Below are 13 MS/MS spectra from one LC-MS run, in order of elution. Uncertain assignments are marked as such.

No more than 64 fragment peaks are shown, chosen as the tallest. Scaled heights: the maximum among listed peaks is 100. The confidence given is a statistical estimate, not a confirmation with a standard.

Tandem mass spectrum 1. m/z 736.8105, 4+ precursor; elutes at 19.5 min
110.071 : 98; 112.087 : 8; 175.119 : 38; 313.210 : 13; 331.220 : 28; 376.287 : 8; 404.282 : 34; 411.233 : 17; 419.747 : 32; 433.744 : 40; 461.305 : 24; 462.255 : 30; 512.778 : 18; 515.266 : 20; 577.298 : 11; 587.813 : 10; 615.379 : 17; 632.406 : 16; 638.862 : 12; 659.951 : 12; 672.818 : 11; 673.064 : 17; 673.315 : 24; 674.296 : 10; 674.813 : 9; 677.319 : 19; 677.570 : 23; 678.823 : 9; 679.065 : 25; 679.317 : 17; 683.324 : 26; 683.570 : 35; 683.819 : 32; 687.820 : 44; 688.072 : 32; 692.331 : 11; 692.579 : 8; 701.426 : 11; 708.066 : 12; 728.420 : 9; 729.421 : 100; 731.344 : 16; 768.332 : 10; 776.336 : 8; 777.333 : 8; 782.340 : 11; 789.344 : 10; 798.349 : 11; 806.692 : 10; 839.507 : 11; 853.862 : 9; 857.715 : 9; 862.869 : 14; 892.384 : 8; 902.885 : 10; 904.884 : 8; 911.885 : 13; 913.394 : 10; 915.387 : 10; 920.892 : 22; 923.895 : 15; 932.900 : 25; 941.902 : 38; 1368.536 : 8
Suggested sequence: (tmtpro)-VGPGNHGTEGSGGERHS(ph)DTDS(ph)DRR
Certainty: weak
Alternatives: (tmtpro)-VGPGNHGTEGS(ph)GGERHSDTDS(ph)DRR [very weak]
From protein: Translocation protein SEC62 (SEC62, Q99442) | Residues: 325-348
Interpreted peaks, assuming the first:
- 110.071: imm(H)
- 112.087: imm(R-NH3)
- 175.119: y1
- 313.210: y2-H2O
- 331.220: y2
- 376.287: a1
- 404.282: b1
- 433.744: b6++
- 461.305: b2
- 462.255: b7++
- 512.778: b8++
- 515.266: y4-H3PO4
- 577.298: b9++
- 615.379: b4
- 701.426: a5
- 729.421: b5
- 731.344: y6-H3PO4

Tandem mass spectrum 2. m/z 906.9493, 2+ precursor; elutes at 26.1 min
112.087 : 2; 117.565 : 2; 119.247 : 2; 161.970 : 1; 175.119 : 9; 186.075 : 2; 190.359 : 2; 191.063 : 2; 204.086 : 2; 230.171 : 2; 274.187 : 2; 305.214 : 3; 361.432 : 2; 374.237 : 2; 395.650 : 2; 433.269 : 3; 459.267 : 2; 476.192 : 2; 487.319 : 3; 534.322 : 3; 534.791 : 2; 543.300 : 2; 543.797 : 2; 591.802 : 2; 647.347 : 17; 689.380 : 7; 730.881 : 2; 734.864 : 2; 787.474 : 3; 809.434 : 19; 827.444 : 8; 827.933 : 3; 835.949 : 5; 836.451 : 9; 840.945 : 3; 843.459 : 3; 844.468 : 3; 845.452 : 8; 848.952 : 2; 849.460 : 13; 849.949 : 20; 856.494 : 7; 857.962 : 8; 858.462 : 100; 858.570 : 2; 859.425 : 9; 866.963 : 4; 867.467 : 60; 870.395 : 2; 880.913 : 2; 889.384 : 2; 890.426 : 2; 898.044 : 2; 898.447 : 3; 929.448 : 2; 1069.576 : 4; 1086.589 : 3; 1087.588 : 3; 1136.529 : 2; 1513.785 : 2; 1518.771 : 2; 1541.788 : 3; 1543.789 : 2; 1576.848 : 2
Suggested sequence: (tmtpro)-QTPRS(ph)PDSTANVR
Certainty: very strong
Alternatives: none in contention
Molecular formula: C65[13C]7H123N22[15N]2O28P | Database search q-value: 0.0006 | Residues whose order the peaks leave open: P3-R4, P6-D7, S8-T9, A10-N11
Interpreted peaks:
- 112.087: imm(R-NH3)
- 175.119: y1
- 274.187: y2
- 305.214: whole tag
- 433.269: b1
- 459.267: y4
- 534.322: b2
- 534.791: b7-H3PO4++
- 647.347: y6
- 787.474: b4
- 856.494: b5-H3PO4
- 857.962: prec-H3PO4++
- 859.425: y8

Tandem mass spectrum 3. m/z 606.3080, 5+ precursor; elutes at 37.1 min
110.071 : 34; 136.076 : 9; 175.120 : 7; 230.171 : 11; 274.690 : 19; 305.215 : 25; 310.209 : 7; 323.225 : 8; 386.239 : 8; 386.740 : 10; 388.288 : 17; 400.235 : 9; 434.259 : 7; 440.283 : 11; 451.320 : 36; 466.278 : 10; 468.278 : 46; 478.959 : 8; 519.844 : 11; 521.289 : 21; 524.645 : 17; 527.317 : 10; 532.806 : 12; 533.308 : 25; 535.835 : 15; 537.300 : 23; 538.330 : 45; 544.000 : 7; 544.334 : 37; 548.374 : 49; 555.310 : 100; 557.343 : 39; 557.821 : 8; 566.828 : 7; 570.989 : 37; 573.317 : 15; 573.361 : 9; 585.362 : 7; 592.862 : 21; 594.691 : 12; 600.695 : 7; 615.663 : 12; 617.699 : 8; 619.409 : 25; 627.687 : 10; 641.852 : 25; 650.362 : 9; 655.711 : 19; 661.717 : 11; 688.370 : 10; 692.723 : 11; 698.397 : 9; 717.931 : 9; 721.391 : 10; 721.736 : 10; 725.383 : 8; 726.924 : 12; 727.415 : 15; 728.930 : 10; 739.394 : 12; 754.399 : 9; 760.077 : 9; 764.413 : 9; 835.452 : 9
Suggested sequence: (tmtpro)-YSPSQNS(ph)PIHHIPSRRS(ph)PAK(tmtpro)
Certainty: moderate
Alternatives: (tmtpro)-YSPSQNS(ph)PIHHIPS(ph)RRSPAK(tmtpro) [very weak]
From protein: Bcl-2-associated transcription factor 1 (BCLAF1, Q9NYF8) | Residues: 284-303
Interpreted peaks, assuming the first:
- 110.071: imm(H)
- 136.076: imm(Y)
- 305.215: whole tag
- 310.209: y3++
- 440.283: a1
- 451.320: y1
- 468.278: b1
- 527.317: a2
- 537.300: b2-H2O
- 544.334: y7-H3PO4++
- 555.310: b2
- 592.862: y8-H3PO4++
- 619.409: y3
- 641.852: y8++
- 698.397: y9++
- 717.931: y10-H3PO4++
- 721.391: b4-H2O
- 739.394: b4
- 835.452: y11++

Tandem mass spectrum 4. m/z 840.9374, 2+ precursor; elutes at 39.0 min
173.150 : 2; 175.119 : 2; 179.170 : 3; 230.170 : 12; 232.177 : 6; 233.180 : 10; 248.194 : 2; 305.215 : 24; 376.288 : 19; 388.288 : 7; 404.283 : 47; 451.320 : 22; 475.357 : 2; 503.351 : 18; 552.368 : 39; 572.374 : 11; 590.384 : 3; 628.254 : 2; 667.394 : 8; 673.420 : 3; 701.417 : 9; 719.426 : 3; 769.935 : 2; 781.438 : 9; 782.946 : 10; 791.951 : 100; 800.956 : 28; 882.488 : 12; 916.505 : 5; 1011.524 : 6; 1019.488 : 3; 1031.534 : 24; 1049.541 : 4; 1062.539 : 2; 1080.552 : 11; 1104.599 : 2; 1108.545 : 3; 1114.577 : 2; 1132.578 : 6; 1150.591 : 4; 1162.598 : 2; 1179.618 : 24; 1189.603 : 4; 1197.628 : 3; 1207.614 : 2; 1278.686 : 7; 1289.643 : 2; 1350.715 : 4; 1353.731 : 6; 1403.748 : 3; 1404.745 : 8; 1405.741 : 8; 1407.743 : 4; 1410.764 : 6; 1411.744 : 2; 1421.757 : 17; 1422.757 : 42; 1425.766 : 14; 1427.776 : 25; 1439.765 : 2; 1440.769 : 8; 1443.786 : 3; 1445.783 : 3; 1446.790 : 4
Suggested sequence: (tmtpro)-VVS(ph)ETNDTK(tmtpro)
Certainty: strong
Alternatives: (tmtpro)-VVSET(ph)NDTK(tmtpro) [very weak]
Molecular formula: C56[13C]14H120N13[15N]4O27P | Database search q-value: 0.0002 | From protein: Keratin, type I cytoskeletal 18 (KRT18, P05783) | Residues: 418-426 | Residues whose order the peaks leave open: none
Interpreted peaks, assuming the first:
- 305.215: whole tag
- 376.288: a1
- 404.283: b1
- 451.320: y1
- 475.357: a2
- 503.351: b2
- 552.368: y2
- 572.374: b3-H3PO4
- 667.394: y3
- 701.417: b4-H3PO4
- 781.438: y4
- 791.951: prec-H3PO4++
- 882.488: y5
- 916.505: b6-H3PO4
- 1011.524: y6
- 1031.534: b7-H3PO4
- 1080.552: y7-H3PO4
- 1132.578: b8-H3PO4
- 1179.618: y8-H3PO4

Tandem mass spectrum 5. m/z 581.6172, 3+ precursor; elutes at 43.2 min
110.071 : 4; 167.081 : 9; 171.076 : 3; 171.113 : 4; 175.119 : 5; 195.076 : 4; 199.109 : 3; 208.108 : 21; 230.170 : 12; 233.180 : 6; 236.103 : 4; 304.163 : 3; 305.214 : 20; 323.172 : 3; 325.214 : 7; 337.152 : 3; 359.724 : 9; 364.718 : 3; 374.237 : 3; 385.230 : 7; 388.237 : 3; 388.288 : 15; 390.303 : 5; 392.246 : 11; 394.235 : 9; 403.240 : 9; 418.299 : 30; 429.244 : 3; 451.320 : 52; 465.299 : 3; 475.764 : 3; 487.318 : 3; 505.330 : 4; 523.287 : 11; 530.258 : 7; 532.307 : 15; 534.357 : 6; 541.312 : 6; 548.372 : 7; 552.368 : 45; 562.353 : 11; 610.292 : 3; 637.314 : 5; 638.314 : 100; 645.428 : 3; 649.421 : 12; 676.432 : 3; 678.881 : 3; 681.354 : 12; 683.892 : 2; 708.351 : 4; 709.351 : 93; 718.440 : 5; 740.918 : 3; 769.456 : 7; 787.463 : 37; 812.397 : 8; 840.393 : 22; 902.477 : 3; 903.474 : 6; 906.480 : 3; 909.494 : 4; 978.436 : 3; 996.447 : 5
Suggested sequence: (tmtpro)-SMDAMSS(ph)PTK(tmtpro)
Certainty: very strong
Alternatives: none in contention
Molecular formula: C57[13C]14H122N13[15N]4O26PS2 | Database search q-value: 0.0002 | From protein: Microtubule-actin cross-linking factor 1, isoforms 1/2/3/4/5 (MACF1, Q9UPN3) | Residues: 4490-4499 | Residues whose order the peaks leave open: S6-S7
Interpreted peaks:
- 171.113: int(PT-CO)
- 199.109: int(PT)
- 305.214: whole tag
- 325.214: y3++
- 359.724: y4-H3PO4++
- 392.246: b1
- 403.240: y5-H3PO4++
- 451.320: y1
- 523.287: b2
- 534.357: y2-H2O
- 552.368: y2
- 638.314: b3
- 649.421: y3
- 681.354: a4
- 709.351: b4
- 718.440: y4-H3PO4
- 812.397: a5
- 840.393: b5
- 996.447: b7-H3PO4

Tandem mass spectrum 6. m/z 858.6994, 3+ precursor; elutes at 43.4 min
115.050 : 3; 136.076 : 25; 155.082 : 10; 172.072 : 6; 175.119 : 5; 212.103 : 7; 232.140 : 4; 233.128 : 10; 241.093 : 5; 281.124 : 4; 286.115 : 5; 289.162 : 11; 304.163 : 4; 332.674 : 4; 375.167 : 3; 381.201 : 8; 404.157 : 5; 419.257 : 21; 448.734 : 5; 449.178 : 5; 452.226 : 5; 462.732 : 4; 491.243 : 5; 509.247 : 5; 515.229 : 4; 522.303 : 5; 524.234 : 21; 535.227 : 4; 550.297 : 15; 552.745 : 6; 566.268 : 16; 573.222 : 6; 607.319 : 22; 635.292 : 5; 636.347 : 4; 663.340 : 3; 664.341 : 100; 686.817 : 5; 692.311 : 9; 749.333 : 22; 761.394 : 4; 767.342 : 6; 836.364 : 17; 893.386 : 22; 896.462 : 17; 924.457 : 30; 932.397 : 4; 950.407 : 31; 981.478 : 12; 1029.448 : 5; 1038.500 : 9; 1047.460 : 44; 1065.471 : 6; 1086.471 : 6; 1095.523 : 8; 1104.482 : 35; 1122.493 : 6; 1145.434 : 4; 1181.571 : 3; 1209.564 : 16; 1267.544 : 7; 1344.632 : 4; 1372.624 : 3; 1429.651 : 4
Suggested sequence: (tmtpro)-NMGGPYGGGNYGPGGSGGS(ph)GGYGGR
Certainty: very strong
Alternatives: none in contention
Molecular formula: C98[13C]7H154N31[15N]2O39PS | From protein: Heterogeneous nuclear ribonucleoproteins A2/B1 (HNRNPA2B1, P22626) | Residues: 326-350 | Residues whose order the peaks leave open: P13-S19
Interpreted peaks:
- 115.050: int(GG)
- 136.076: imm(Y)
- 155.082: int(GP)
- 172.072: int(GN)
- 175.119: y1
- 212.103: int(GGP)
- 232.140: y2
- 286.115: int(GGGN)
- 289.162: y3
- 375.167: y9-H3PO4++
- 419.257: b1
- 452.226: y4
- 509.247: y5
- 522.303: a2
- 524.234: y13-H3PO4++
- 550.297: b2
- 552.745: y14-H3PO4++
- 566.268: y6
- 573.222: y13++
- 607.319: b3
- 635.292: y7-H3PO4
- 636.347: a4
- 664.341: b4
- 692.311: y8-H3PO4
- 749.333: y9-H3PO4
- 761.394: b5
- 836.364: y10-H3PO4
- 893.386: y11-H3PO4
- 896.462: a6
- 924.457: b6
- 950.407: y12-H3PO4
- 981.478: b7
- 1038.500: b8
- 1047.460: y13-H3PO4
- 1095.523: b9
- 1104.482: y14-H3PO4
- 1145.434: y13
- 1181.571: a10
- 1209.564: b10
- 1267.544: y15-H3PO4
- 1344.632: a11
- 1372.624: b11
- 1429.651: b12

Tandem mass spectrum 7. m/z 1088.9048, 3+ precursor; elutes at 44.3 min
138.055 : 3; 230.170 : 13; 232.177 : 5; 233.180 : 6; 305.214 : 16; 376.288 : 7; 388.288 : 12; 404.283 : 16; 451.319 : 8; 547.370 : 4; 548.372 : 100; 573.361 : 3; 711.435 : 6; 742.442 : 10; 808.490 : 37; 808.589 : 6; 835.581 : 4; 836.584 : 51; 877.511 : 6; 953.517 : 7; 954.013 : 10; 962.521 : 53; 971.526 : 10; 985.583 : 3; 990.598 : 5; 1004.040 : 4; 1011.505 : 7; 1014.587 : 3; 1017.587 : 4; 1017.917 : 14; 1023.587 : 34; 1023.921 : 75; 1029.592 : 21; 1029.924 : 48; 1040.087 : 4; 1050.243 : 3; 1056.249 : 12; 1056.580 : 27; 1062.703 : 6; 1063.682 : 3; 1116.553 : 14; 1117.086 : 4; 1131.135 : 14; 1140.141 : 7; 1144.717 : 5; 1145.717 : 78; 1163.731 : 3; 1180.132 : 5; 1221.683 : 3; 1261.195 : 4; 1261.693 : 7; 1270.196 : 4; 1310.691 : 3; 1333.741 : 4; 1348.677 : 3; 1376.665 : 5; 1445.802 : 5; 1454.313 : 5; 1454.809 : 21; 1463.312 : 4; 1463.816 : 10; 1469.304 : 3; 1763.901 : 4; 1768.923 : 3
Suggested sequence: (tmtpro)-VK(tmtpro)PET(ph)PPRQSHSGSIS(ph)PYPK(tmtpro)
Certainty: very strong
Alternatives: none in contention
Molecular formula: C121[13C]21H231N31[15N]6O45P2 | From protein: Serine/arginine repetitive matrix protein 2 (SRRM2, Q9UQ35) | Residues: 979-998 | Residues whose order the peaks leave open: P3-T5, P6-S16
Interpreted peaks:
- 305.214: whole tag
- 376.288: a1
- 404.283: b1
- 451.319: y1
- 548.372: y2
- 573.361: b5-H3PO4++
- 711.435: y3
- 808.490: y4
- 808.589: a2
- 836.584: b2
- 877.511: y5-H3PO4
- 962.521: y15-H3PO4++
- 990.598: y6-H3PO4
- 1011.505: y15++
- 1040.087: b14-H3PO4++
- 1056.249: prec-H3PO4+++
- 1056.580: prec-H3PO4+++ isotope
- 1145.717: b5-H3PO4
- 1180.132: b16-H3PO4++
- 1221.683: y9-H3PO4

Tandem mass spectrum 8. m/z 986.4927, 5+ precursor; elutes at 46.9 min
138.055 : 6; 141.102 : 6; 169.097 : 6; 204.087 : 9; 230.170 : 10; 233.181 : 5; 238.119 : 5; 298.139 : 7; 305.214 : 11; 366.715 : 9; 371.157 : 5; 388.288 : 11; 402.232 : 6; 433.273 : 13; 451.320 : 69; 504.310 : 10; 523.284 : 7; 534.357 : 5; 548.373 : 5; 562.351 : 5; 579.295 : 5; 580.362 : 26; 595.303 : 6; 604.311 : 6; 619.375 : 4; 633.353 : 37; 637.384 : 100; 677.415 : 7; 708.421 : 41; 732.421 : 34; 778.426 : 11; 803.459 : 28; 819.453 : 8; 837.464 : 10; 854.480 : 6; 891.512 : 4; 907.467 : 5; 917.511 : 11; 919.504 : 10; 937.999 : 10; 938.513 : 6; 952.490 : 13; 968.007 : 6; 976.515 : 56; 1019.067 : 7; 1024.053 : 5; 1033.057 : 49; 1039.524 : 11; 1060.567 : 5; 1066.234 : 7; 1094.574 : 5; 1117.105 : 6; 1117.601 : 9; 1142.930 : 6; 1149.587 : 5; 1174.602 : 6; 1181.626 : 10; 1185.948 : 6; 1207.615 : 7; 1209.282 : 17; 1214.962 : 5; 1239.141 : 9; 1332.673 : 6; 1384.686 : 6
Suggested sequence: (tmtpro)-QAEVANQETK(tmtpro)EDLPAENGETK(tmtpro)TEES(ph)PASDEAGEK(tmtpro)
Certainty: moderate
Alternatives: (tmtpro)-QAEVANQETK(tmtpro)EDLPAENGET(ph)K(tmtpro)TEESPASDEAGEK(tmtpro) [very weak]; (tmtpro)-QAEVANQETK(tmtpro)EDLPAENGETK(tmtpro)T(ph)EESPASDEAGEK(tmtpro) [very weak]
From protein: Non-histone chromosomal protein HMG-14 (HMGN1, P05114) | Residues: 62-95
Interpreted peaks, assuming the first:
- 141.102: int(PA-CO)
- 169.097: int(PA)
- 298.139: int(PAE)
- 305.214: whole tag
- 371.157: int(PASD)
- 433.273: b1
- 451.320: y1
- 504.310: b2
- 534.357: int(TK(tmtpro))
- 562.351: y2-H2O
- 580.362: y2
- 595.303: y9-H2O++
- 604.311: y9++
- 619.375: y3-H2O
- 633.353: b3
- 637.384: y3
- 708.421: y4
- 732.421: b4
- 778.426: int(TK(tmtpro)ED)
- 803.459: b5
- 819.453: y5-H2O
- 837.464: y5
- 854.480: b10++
- 952.490: y6
- 968.007: b12-NH3++
- 976.515: b12++
- 1024.053: b13-H2O++
- 1033.057: b13++
- 1039.524: y7
- 1117.105: b15++
- 1117.601: b15++ isotope
- 1149.587: y16-H3PO4++
- 1174.602: b8
- 1181.626: b16++
- 1207.615: y9

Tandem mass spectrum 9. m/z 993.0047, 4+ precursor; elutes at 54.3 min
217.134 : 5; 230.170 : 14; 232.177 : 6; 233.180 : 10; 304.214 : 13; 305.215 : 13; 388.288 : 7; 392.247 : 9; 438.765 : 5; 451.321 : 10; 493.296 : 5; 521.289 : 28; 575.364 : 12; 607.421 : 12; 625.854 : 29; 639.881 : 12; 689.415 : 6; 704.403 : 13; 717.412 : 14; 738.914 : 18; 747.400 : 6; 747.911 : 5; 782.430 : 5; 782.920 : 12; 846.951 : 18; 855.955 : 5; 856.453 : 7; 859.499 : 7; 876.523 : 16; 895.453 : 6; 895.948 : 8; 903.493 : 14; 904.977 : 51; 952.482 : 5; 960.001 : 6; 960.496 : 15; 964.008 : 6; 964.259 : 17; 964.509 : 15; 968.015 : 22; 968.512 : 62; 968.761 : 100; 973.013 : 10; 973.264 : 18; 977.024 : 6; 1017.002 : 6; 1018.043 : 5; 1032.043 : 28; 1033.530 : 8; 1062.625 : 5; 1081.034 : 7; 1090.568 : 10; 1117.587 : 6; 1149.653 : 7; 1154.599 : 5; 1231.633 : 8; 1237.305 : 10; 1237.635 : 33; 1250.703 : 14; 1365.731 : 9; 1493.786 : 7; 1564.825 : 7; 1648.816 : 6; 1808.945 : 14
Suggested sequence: (tmtpro)-SEPVK(tmtpro)EES(ph)SELEQPFAQDTSSVGPDRK(tmtpro)
Certainty: moderate
Alternatives: (tmtpro)-SEPVK(tmtpro)EESS(ph)ELEQPFAQDTSSVGPDRK(tmtpro) [very weak]
Interpreted peaks, assuming the first:
- 304.214: y2++
- 305.215: whole tag
- 392.247: b1
- 438.765: y5++
- 451.321: y1
- 493.296: a2
- 521.289: b2
- 575.364: b5++
- 607.421: y2
- 625.854: y9++
- 639.881: b6++
- 689.415: a4
- 704.403: b7++
- 717.412: b4
- 738.914: b8-H3PO4++
- 747.400: y11++
- 782.430: b9-H3PO4++
- 782.920: y12++
- 846.951: b10-H3PO4++
- 856.453: y13++
- 859.499: y5-NH3
- 876.523: y5
- 895.948: b10++
- 903.493: b11-H3PO4++
- 904.977: y14++
- 952.482: b11++
- 960.001: y15-H2O++
- 960.496: y15-NH3++
- 968.015: b12-H3PO4++
- 968.512: prec-H3PO4++++
- 968.761: prec-H3PO4++++ isotope
- 1017.002: b12++
- 1032.043: b13-H3PO4++
- 1033.530: y16++
- 1062.625: y7
- 1081.034: b13++
- 1149.653: y8
- 1154.599: y18++
- 1250.703: y9
- 1365.731: y10
- 1493.786: y11
- 1564.825: y12
- 1808.945: y14

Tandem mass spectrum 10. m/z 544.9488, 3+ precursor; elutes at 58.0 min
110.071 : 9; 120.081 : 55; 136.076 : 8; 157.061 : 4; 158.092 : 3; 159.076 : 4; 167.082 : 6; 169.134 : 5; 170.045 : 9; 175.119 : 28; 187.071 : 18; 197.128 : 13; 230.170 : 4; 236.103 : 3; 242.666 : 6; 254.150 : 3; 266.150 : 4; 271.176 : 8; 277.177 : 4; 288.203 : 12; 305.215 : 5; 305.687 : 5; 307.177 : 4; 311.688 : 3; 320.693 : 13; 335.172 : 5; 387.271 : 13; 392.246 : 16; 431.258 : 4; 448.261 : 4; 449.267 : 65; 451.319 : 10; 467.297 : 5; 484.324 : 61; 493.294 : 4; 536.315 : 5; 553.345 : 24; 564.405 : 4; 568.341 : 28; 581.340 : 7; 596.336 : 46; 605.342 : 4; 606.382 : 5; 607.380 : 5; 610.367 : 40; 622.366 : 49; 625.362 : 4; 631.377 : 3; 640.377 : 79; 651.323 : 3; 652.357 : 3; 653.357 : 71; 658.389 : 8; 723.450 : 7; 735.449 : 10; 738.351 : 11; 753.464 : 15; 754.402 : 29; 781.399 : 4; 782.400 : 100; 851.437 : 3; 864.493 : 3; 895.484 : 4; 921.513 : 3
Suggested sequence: (tmtpro)-SGFGEISS(ph)PVIR
Certainty: very strong
Alternatives: none in contention
Molecular formula: C63[13C]7H115N16[15N]2O24P | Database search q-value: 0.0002 | From protein: Nuclear pore complex protein Nup107 (NUP107, P57740) | Residues: 4-15 | Residues whose order the peaks leave open: none
Interpreted peaks:
- 120.081: imm(F)
- 158.092: y1-NH3
- 159.076: int(GE-CO)
- 169.134: int(PV-CO)
- 175.119: y1
- 187.071: int(GE)
- 197.128: int(PV)
- 242.666: y4++
- 271.176: y2-NH3
- 277.177: y5-H3PO4++
- 288.203: y2
- 305.215: whole tag
- 320.693: y6-H3PO4++
- 387.271: y3
- 392.246: b1
- 431.258: b2-H2O
- 449.267: b2
- 467.297: y4-NH3
- 484.324: y4
- 553.345: y5-H3PO4
- 568.341: a3
- 596.336: b3
- 625.362: a4
- 640.377: y6-H3PO4
- 651.323: y5
- 653.357: b4
- 738.351: y6
- 753.464: y7-H3PO4
- 754.402: a5
- 782.400: b5
- 851.437: y7
- 895.484: b6

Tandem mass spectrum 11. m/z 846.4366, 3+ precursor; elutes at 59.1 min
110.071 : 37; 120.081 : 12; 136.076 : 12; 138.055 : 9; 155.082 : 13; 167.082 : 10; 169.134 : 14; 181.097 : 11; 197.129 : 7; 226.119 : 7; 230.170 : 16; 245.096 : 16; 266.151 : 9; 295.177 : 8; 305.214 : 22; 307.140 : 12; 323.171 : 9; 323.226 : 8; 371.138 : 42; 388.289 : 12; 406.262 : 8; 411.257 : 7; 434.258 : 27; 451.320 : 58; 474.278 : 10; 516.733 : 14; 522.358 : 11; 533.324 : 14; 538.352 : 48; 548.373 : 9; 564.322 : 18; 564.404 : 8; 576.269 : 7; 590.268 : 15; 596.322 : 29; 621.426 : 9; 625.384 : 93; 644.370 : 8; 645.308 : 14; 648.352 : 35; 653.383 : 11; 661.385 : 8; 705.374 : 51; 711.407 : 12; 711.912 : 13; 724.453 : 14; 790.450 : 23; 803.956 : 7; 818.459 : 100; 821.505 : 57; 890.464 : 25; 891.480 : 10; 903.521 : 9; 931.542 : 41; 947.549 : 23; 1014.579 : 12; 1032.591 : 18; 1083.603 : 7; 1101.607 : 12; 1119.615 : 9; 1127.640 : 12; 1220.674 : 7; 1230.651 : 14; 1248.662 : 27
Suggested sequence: (tmtpro)-EVDGLLTSEPM(ox)GS(ph)PVSSK(tmtpro)
Certainty: strong
Alternatives: none in contention
Molecular formula: C93[13C]14H180N21[15N]4O40PS | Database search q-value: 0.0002 | From protein: Ataxin-2-like protein (ATXN2L, Q8WWM7) | Residues: 582-599 | Residues whose order the peaks leave open: P10-S13
Interpreted peaks:
- 169.134: int(PV-CO)
- 197.129: int(PV)
- 245.096: int(PM(ox))
- 305.214: whole tag
- 406.262: a1
- 411.257: y5++
- 434.258: b1
- 451.320: y1
- 474.278: y7-H3PO4++
- 533.324: b2
- 538.352: y2
- 596.322: y9-H3PO4++
- 625.384: y3
- 645.308: y9++
- 648.352: b3
- 705.374: b4
- 724.453: y4
- 818.459: b5
- 821.505: y5
- 931.542: b6
- 947.549: y7-H3PO4
- 1014.579: b7-H2O
- 1032.591: b7
- 1101.607: b8-H2O
- 1119.615: b8
- 1220.674: a9
- 1230.651: b9-H2O
- 1248.662: b9

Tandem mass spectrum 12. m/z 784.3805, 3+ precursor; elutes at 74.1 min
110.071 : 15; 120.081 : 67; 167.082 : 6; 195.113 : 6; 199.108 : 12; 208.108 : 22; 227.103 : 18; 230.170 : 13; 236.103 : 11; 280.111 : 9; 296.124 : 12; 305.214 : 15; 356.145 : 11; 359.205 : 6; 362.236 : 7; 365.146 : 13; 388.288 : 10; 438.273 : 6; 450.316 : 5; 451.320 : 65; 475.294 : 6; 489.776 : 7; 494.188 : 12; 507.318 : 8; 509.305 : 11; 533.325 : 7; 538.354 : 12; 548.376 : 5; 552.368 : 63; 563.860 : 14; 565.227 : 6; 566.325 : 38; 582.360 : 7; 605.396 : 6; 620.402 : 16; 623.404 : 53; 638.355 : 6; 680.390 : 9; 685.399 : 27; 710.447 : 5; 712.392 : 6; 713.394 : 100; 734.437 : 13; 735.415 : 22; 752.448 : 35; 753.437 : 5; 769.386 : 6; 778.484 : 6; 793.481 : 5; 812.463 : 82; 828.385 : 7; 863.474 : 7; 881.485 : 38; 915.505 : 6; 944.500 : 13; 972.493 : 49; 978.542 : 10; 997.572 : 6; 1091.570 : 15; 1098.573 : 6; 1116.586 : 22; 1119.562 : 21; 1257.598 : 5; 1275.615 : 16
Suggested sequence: (tmtpro)-GFGFVC(cam)FSS(ph)PEEATK(tmtpro)
Certainty: moderate
Alternatives: (tmtpro)-GFGFVC(cam)FS(ph)SPEEATK(tmtpro) [very weak]
Interpreted peaks, assuming the first:
- 120.081: imm(F)
- 199.108: int(PE-CO)
- 227.103: int(PE)
- 305.214: whole tag
- 356.145: int(PEE)
- 362.236: b1
- 451.320: y1
- 489.776: y6++
- 509.305: b2
- 552.368: y2
- 566.325: b3
- 605.396: y3-H2O
- 623.404: y3
- 685.399: a4
- 713.394: b4
- 734.437: y4-H2O
- 735.415: y4-NH3
- 752.448: y4
- 812.463: b5
- 863.474: y5-H2O
- 881.485: y5
- 944.500: a6
- 972.493: b6
- 978.542: y6
- 1091.570: a7
- 1119.562: b7
- 1275.615: b9-H3PO4

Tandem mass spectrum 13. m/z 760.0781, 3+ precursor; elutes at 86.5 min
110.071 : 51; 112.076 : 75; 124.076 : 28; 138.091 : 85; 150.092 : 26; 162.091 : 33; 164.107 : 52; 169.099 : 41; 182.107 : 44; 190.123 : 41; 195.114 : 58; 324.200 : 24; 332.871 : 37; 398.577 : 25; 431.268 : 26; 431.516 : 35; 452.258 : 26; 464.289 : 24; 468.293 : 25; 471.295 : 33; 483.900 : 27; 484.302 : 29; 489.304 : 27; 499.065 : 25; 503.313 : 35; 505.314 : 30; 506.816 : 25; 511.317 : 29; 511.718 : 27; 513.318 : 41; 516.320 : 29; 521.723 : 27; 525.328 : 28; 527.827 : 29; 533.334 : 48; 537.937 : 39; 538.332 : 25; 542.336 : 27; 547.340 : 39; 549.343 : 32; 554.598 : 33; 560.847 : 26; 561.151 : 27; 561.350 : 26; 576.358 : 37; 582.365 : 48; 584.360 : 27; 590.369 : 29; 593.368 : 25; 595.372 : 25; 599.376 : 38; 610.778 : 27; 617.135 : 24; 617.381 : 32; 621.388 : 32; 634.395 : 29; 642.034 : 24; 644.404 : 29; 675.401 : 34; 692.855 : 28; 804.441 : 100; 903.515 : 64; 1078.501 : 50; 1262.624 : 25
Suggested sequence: (tmtpro)-ELQEVIALTSQELEESR
Certainty: strong
Alternatives: none in contention
Molecular formula: C91[13C]7H165N23[15N]2O36 | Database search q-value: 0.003 | From protein: Golgin subfamily A member 3 (GOLGA3, Q08378) | Residues: 1064-1080 | Residues whose order the peaks leave open: E1-L2, A7-L8, T9-R17
Interpreted peaks:
- 547.340: b2
- 675.401: b3
- 804.441: b4
- 903.515: b5
- 1078.501: y9
- 1262.624: y11

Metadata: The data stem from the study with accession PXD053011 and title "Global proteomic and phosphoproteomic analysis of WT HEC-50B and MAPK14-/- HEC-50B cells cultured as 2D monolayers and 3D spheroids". The analysed material came from Homo sapiens. The sample: strain: HEC-50B; material: cells; time: 12 days culture; extract: phosphopeptides (Fe-NTA enrichment); mixed conditions: wild type and MAPK14 knockout, 2D monolayer and 3D spheroid; fraction: 4. Proteins were subjected to digestion with trypsin. Run on Orbitrap Exploris 480, fragmented with HCD.